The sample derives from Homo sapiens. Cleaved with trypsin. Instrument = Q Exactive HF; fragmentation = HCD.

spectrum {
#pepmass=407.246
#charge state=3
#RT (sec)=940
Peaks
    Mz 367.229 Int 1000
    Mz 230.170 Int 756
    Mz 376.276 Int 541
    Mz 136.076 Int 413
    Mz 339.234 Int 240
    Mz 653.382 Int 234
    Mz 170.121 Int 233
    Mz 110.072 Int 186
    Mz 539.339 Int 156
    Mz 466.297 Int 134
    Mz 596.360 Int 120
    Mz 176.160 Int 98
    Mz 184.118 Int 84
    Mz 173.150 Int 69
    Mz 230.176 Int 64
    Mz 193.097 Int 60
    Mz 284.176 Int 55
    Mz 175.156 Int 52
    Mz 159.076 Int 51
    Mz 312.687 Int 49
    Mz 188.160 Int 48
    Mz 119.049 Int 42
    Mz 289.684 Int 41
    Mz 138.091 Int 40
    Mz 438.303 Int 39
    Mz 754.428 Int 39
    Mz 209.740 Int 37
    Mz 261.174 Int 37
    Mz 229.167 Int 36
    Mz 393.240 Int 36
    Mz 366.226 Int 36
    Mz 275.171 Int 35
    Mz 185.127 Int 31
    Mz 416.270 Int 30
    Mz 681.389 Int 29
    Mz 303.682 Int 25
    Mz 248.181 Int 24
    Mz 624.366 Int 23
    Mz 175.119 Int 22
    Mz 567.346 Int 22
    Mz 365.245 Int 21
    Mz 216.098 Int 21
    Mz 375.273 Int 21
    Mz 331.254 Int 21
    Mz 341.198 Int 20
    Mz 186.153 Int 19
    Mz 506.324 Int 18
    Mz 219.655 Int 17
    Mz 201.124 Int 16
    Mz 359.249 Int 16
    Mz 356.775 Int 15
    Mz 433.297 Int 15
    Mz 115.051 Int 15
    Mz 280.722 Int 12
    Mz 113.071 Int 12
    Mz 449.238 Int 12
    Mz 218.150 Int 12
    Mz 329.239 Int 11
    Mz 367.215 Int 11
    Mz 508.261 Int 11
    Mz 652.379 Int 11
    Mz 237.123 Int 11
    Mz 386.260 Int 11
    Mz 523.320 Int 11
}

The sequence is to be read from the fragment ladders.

Charge 3+ and m/z 407.246 put the neutral mass of the precursor at 1218.716 Da.

y series | from C-terminus | start H2O + H+ (19.018):
y1 376.276: +357.258 = K(+229.16)
y2 539.339: +163.063 = Y
y3 596.360: +57.021 = G
y4 653.382: +57.022 = G
y5 754.428: +101.046 = T
Gap from the last y ion to MH+: 465.30 = a gap consistent with H + V, after taking off the terminal +229.16

b ladder from the N-terminus, baseline proton = 1.007:
b1 367.229: +366.222 = H with the terminal +229.16
b2 466.297: +99.068 = V
b3 567.346: +101.049 = T
b4 624.366: +57.020 = G
b5 681.389: +57.023 = G
Gap between the last b ion and the whole peptide (MH+, less water): 520.32 = a gap consistent with K(+229.16) + Y

Calculated mass 1218.713 Da; matched peptide (tmt)-HVTGGYK(tmt).

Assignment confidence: 0.99
Marked peaks: 376.276 (y1), 539.339 (y2), 596.360 (y3), 653.382 (y4), 754.428 (y5), 367.229 (b1), 184.118 (b1²⁺), 466.297 (b2), 567.346 (b3), 284.176 (b3²⁺), 624.366 (b4), 312.687 (b4²⁺), 681.389 (b5), 341.198 (b5²⁺), 359.249 (y1-NH3), 275.171 (b3-H2O²⁺), 303.682 (b4-H2O²⁺), 339.234 (a1), 438.303 (a2), 115.051 (int GG), 159.076 (int TG), 201.124 (int VT), 216.098 (int TGG), 110.072 (H immonium), 136.076 (Y immonium), 230.170 (tag ion)